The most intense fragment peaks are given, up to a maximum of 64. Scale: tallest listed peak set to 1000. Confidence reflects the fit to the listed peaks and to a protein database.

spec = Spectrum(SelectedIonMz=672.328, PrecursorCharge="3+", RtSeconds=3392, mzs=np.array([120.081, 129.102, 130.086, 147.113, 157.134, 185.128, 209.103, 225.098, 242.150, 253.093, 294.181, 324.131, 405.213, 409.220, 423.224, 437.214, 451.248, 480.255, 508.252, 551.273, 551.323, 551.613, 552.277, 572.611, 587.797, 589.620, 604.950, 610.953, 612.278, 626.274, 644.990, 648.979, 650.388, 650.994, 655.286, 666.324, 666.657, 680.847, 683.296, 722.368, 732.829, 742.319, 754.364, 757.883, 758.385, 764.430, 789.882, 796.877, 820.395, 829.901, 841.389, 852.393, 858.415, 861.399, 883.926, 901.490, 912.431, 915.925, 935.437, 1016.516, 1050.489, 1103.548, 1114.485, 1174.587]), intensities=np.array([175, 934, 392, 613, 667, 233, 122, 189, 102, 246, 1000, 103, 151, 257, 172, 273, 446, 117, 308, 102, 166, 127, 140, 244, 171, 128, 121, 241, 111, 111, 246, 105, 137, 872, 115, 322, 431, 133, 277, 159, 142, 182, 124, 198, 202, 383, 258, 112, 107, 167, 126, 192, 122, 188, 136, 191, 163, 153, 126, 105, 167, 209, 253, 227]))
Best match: ALDHAM(+15.99)SVASDHNVKEFK 0.99
Share of listed intensity explained: 91%
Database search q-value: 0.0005
Protein: PAX3- and PAX7-binding protein 1 (PAXBP1, Q9Y5B6)
Position in protein: 894-911
Precursor neutral mass: 2013.962 Da
Order taken from the database: A1-L2
Annotation:
120.081	immonium F
129.102	y1-H2O
130.086	y1-NH3
147.113	y1
157.134	a2
185.128	b2
209.103	internal HA
225.098	internal DH-CO
253.093	internal DH
294.181	y2
324.131	internal DHA
405.213	y3-H2O
409.220	a4
423.224	y3
437.214	b4
451.248	y7^2
480.255	a5
508.252	b5
551.323	y4
552.277	y9^2
572.611	y15^3
587.797	y10^2
610.953	y16^3
626.274	b12^2
650.388	y5
650.994	prec-CH4SO^3
655.286	b6
666.324	prec-H2O^3
666.657	prec-NH3^3
680.847	y12^2
683.296	b13^2
722.368	y13-CH4SO^2
732.829	b14^2
742.319	b7
754.364	y13^2
757.883	y14-CH4SO^2
758.385	y14-CH4SO^2 13C
764.430	y6
789.882	y14^2
796.877	b15^2
841.389	b8
852.393	b16-H2O^2
858.415	y15^2
861.399	b16^2
883.926	y16-CH4SO^2
901.490	y7
912.431	b9
915.925	y16^2
1016.516	y8
1050.489	b11-CH4SO
1103.548	y9
1114.485	b11
1174.587	y10

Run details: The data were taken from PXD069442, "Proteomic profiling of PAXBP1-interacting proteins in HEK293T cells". Biological source: Homo sapiens. Conditions of this sample: strain: HEK293T; material: cells; extract: in-gel tryptic digest of gel slices. Digestion enzyme: trypsin. Acquisition: HCD on Orbitrap Fusion.